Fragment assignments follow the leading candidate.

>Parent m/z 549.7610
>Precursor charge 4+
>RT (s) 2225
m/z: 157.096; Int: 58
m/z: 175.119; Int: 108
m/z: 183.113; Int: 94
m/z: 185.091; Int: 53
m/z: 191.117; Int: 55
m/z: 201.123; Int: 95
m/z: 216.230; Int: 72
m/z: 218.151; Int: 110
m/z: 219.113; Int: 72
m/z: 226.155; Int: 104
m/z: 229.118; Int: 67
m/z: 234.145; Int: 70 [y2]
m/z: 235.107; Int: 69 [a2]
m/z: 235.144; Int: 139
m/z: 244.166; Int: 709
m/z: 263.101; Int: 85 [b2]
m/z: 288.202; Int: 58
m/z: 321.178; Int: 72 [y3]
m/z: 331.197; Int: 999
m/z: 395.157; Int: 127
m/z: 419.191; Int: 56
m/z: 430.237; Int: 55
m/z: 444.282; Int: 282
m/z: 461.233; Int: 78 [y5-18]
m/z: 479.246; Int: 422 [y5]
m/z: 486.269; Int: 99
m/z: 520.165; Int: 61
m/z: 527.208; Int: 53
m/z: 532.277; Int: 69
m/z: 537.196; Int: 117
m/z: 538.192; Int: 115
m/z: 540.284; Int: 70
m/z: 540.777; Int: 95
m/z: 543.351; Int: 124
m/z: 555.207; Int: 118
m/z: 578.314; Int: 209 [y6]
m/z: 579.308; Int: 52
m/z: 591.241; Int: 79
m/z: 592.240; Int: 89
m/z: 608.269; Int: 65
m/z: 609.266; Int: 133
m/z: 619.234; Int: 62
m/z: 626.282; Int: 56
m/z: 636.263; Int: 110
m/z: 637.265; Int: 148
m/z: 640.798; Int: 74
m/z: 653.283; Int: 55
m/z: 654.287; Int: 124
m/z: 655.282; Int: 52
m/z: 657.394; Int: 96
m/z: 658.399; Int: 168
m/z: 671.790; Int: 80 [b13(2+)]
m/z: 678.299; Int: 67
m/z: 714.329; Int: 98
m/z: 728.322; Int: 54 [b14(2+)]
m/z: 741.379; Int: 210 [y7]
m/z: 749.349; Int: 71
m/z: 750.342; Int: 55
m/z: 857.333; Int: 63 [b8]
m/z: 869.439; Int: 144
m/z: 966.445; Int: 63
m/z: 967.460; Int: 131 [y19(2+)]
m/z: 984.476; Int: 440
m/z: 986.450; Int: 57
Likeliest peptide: FDEGDHGVKNGEGIYVGTSSK
ID confidence: 90%
Molecular formula: C94H142N26O35
Calculated mass: 2195.0131 Da
Explained intensity: 19%
Cleavages seen: 8 of 20
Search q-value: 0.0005
Protein: NosD copper-binding protein (Esi_0395_0016, D7G073)
Position in protein: 220-240
Protein's organism: Ectocarpus siliculosus
Residues whose order the peaks leave open: F1-D2, E3-V8, K9-G13, G17-T18, S20-K21

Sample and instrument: Sampled organism(s): Ectocarpus siliculosus. Histones acid-extracted from isolated nuclei, TCA-precipitated, separated on 14% SDS-PAGE; bands excised and digested with trypsin/LysC (or chymotrypsin, ArgC, elastase); nanoLC-MS/MS on Q Exactive HF-X or TripleTOF 6600, Mascot search. Sample conditions: strain: Ec32; material: histones from isolated nuclei; extract: acid-extracted histones, SDS-PAGE gel band, protease digest. Enzyme: trypsin. Instrument and fragmentation method: Q Exactive HF-X, HCD.